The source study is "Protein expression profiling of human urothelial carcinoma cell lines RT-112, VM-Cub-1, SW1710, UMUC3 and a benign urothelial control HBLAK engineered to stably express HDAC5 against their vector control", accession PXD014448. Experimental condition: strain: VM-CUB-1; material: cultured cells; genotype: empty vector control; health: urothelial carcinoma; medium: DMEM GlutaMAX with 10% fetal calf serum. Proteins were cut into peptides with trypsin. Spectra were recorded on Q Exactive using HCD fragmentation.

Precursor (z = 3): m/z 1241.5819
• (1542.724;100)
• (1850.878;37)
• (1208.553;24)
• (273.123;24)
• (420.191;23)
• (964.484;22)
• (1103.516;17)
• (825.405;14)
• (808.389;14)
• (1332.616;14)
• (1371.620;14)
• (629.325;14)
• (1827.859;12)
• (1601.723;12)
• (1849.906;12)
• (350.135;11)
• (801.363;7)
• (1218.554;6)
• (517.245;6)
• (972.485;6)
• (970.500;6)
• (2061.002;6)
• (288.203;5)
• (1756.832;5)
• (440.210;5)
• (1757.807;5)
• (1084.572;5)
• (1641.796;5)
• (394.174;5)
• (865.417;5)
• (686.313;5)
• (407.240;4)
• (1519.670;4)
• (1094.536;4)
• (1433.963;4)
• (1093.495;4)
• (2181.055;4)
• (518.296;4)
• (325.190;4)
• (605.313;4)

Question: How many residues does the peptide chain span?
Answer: 33 residues.

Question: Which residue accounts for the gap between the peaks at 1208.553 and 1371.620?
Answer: Measured gap 163.067 versus residue mass 163.063: a match to tyrosine (Y).

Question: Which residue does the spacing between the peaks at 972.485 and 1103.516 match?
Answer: Gap: 131.031 | Match: methionine (M) | Residue mass: 131.040

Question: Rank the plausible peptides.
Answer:
- HGVITGQDGVEDYFTLYADVPLNDMFGYSTELR | 99%

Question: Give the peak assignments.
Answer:
y(2): 288.203
internal-YAD: 350.135
b(4): 407.240
y(4): 518.296
b(13)²⁺: 686.313
b(15)-H2O²⁺: 801.363
b(8): 808.389
y(7): 825.405
b(9): 865.417
b(10): 964.484
y(8): 972.485
y(9): 1103.516
b(12): 1208.553
y(10): 1218.554
b(13): 1371.620
y(13): 1542.724
b(15)-H2O: 1601.723
y(14): 1641.796
y(15): 1756.832
y(16): 1827.859

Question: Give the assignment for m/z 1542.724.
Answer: The m/z 1542.724 peak is y(13), meaning the last 13 residues (PLNDMFGYSTELR), charge 1+.

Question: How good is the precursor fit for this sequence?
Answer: Calculated m/z 1241.5822 implies an error of -0.2 ppm.

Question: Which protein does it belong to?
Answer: Elongation factor G, mitochondrial (GFM1, Q96RP9), residues 672 to 704.

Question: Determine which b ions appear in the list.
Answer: b4, b8, b9, b10, b12 and b13.